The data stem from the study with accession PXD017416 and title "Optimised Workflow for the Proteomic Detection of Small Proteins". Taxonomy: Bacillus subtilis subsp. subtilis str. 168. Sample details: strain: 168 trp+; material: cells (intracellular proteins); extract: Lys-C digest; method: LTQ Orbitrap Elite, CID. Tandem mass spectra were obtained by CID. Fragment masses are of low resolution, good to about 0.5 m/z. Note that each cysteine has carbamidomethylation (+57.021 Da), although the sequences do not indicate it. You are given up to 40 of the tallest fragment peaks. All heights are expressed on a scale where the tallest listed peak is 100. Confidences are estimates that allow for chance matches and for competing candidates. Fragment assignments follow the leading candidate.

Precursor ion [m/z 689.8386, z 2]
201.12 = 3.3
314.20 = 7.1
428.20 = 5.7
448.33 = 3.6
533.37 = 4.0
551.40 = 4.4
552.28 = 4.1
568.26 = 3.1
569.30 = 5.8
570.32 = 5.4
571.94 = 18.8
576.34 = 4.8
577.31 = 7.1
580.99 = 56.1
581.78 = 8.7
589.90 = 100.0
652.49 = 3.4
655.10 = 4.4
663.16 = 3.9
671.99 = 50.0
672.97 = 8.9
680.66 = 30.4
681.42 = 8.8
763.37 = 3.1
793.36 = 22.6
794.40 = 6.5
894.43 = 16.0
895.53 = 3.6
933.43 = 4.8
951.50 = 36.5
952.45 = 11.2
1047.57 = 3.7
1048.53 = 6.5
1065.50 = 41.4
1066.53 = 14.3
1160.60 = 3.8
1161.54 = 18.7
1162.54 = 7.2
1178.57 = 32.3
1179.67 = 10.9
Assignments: 448.33 is y4; 577.31 is y5 +E; 793.36 is y7 +TD; 894.43 is y8 +T; 951.50 is y9 +G; 1065.50 is y10 +N; 533.37 is y10++; 1178.57 is y11 +L; 589.90 is y11++; 314.20 is b3 +TVL; 428.20 is b4 +N; 1161.54 is b11; 933.43 is y9-H2O; 1047.57 is y10-H2O; 1048.53 is y10-NH3; 1160.60 is y11-H2O; 580.99 is y11-H2O++; 568.26 is b6-H2O; 569.30 is b6-NH3; 680.66 is precursor-H2O++; 794.40 is y7 iso1; 895.53 is y8 iso1; 952.45 is y9 iso1; 1066.53 is y10 iso1; 1162.54 is b11 iso1; 1179.67 is y11 iso1
Match: TVLNGTTDEETAK
Confidence: very strong, 99%
Mods: none; Calculated mass: 1377.6624 Da; Mass error: +0.2 ppm; Matched intensity: 78%; Backbone bonds with an ion: 8 of 12; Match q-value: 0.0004; Taxon: Bacillus subtilis; Measured neutral mass: 1377.663 Da; Peptide ends: one end was not made by the enzyme